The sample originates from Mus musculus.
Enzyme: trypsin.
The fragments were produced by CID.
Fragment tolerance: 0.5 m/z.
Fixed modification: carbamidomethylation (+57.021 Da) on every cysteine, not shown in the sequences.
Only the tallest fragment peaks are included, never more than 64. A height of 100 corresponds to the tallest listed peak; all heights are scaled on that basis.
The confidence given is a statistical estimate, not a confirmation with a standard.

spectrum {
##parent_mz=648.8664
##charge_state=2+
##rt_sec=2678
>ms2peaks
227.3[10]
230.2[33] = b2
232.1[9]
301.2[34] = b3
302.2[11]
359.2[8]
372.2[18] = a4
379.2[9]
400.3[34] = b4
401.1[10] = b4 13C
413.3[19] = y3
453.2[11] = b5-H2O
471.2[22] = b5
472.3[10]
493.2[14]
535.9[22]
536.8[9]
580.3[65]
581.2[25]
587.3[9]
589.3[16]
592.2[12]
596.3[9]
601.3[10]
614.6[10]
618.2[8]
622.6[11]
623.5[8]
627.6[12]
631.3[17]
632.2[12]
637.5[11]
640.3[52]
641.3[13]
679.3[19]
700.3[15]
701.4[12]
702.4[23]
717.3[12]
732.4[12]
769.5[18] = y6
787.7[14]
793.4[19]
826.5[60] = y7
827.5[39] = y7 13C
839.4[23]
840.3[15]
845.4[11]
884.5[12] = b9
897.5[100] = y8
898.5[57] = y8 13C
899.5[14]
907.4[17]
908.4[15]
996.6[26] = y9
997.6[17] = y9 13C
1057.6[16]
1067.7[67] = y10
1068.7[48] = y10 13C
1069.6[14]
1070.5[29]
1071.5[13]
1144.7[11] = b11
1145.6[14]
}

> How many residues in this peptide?
The peptide is 12 residues long.

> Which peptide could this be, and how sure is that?
- TQAVAGENIFIK[+6.0201] (0.99)

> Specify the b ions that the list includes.
b2, b3, b4, b5, b9 and b11.

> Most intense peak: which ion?
Identity of m/z 897.5: y8 - the last 8 residues (AGENIFIK), charge 1+.

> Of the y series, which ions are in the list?
y3, y6, y7, y8, y9 and y10.